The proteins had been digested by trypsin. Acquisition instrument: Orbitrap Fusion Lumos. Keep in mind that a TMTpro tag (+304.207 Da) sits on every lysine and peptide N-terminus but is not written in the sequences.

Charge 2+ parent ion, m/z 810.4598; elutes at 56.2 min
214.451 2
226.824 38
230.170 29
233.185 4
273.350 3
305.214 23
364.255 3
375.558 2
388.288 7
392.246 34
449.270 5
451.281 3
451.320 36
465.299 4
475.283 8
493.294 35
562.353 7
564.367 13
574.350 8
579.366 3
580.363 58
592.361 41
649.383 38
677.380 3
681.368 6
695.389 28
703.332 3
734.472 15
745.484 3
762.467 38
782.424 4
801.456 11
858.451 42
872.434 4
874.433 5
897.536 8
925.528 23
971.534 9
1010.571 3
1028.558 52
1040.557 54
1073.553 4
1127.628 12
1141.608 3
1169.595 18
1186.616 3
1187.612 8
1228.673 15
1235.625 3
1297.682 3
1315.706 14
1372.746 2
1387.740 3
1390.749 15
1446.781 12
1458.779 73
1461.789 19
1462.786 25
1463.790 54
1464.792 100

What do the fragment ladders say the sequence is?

Precursor neutral mass is 1618.905 Da (m/z 810.4598, charge state 2+).

y series read C-terminus first; origin at water plus a proton (19.018):
y1 451.320: +432.302 = K(+304.21)
y2 580.363: +129.043 = E
y3 695.389: +115.026 = D
y4 858.451: +163.062 = Y
y5 971.534: +113.083 = L/I
y6 1028.558: +57.024 = G
y7 1127.628: +99.070 = V
y8 1228.673: +101.045 = T
Difference between MH+ and the last y ion: 391.24 = S with the terminal +304.21

From the N-terminus, the b series, with one proton (1.007) as its origin:
b1 392.246: +391.239 = S with the terminal +304.21
b2 493.294: +101.048 = T
b3 592.361: +99.067 = V
b4 649.383: +57.022 = G
b5 762.467: +113.084 = L/I
b6 925.528: +163.061 = Y
b7 1040.557: +115.029 = D
b8 1169.595: +129.038 = E
MH+ less water exceeds the last b ion by 432.31, corresponding to K(+304.21)

The peptide comes out as STVGLYDEK, calculated mass 1618.906 Da. Telling L from I takes more than these masses.

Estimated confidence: 0.99
Peak annotations:
m/z 451.320: y1
m/z 580.363: y2
m/z 695.389: y3
m/z 858.451: y4
m/z 971.534: y5
m/z 1028.558: y6
m/z 1127.628: y7
m/z 1228.673: y8
m/z 392.246: b1
m/z 493.294: b2
m/z 592.361: b3
m/z 649.383: b4
m/z 762.467: b5
m/z 925.528: b6
m/z 1040.557: b7
m/z 1169.595: b8
m/z 562.353: y2-H2O
m/z 677.380: y3-H2O
m/z 475.283: b2-H2O
m/z 574.350: b3-H2O
m/z 364.255: a1
m/z 465.299: a2
m/z 564.367: a3
m/z 734.472: a5
m/z 897.536: a6
m/z 1141.608: a8
m/z 801.456: prec-H2O²⁺
m/z 305.214: cleaved tag